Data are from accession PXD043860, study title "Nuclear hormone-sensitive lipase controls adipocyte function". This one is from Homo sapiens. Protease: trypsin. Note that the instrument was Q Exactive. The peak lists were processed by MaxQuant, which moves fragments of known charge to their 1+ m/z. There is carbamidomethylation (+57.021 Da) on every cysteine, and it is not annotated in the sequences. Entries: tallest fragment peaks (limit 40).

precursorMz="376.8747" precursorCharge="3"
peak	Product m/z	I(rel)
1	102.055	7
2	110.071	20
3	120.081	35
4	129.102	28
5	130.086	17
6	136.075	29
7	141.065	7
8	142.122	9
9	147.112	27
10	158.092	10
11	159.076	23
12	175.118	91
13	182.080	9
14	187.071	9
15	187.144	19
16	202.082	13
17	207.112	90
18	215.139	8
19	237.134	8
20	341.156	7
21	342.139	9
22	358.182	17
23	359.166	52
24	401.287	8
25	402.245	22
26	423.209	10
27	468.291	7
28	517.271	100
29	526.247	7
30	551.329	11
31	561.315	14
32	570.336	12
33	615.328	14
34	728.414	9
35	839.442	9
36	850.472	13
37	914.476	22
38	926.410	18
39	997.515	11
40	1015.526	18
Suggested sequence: ITGEIM[Oxidation]HALK (near certain, 99%)
Molecular formula: C49H85N13O15S
Precursor mass error: +1.2 ppm
Share of listed intensity explained: 28%
Protein: PDZ and LIM domain protein 7 (PDLIM7, Q9NR12)
Location: 348-357
Organism: Homo sapiens
Order not shown by the fragments: G3-E4, H7-L9
Fragment annotation: 129.102 is y1-H2O | 147.112 is y1 | 914.476 is y8 | 110.071 is imm H | 187.144 is a2 | 1015.526 is y9 | 130.086 is y1-NH3 | 615.328 is y5 | 850.472 is y8-CH4SO | 551.329 is y5-CH4SO | 997.515 is y9-H2O | 728.414 is y6 | 839.442 is y7-H2O | 215.139 is b2 | 468.291 is y4 | 102.055 is imm E